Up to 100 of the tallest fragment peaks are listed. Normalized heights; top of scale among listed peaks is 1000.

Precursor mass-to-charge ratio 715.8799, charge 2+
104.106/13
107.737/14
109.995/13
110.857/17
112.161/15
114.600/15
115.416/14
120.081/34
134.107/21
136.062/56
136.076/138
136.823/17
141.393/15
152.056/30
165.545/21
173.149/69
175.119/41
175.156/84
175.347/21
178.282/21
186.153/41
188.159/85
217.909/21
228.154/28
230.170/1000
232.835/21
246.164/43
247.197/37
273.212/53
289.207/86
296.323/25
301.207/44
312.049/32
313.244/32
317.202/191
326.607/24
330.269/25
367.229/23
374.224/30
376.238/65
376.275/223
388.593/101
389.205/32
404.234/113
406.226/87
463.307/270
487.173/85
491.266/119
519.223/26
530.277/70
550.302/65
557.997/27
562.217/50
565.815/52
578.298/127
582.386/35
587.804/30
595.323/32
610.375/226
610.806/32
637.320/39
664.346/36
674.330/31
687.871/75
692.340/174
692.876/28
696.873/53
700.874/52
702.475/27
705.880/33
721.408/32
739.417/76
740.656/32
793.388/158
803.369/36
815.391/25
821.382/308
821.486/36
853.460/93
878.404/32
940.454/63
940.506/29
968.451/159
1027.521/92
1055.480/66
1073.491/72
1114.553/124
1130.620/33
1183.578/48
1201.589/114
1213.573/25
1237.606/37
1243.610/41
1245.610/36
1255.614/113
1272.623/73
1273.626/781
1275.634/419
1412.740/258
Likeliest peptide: (+229.16)-SSSSNEFSK(+229.16)
Match probability: 0.99
PTMs: a TMT 6/10/11-plex tag on the N-terminus and a TMT 6/10/11-plex tag on K9
Calculated monoisotopic mass: 1429.7455 Da
Intensity explained: 48%
Bonds covered: 8 of 8
Protein match: Filaggrin-2 (FLG2, Q5D862)
Protein positions: 407-415
Taxon: Homo sapiens
Specificity: one end was not made by the enzyme
Residues the ladder does not order: none
Peak annotations: 120.081 is imm(F), 230.170 is whole tag, 289.207 is a1, 317.202 is b1, 376.238 is a2, 376.275 is y1, 404.234 is b2, 463.307 is y2, 491.266 is b3, 550.302 is a4, 578.298 is b4, 610.375 is y3, 664.346 is a5, 674.330 is b5-H2O, 692.340 is b5, 721.408 is y4-H2O, 739.417 is y4, 793.388 is a6, 803.369 is b6-H2O, 821.382 is b6, 853.460 is y5, 940.454 is a7, 968.451 is b7, 1027.521 is y7, 1055.480 is b8, 1114.553 is y8

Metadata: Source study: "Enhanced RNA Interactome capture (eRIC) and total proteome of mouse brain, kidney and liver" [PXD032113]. The sample under study is from Mus musculus. Recorded for this sample: strain: C57BL/6J; genotype: wild type. Protease used: trypsin. Note that the instrument was Orbitrap Fusion Lumos.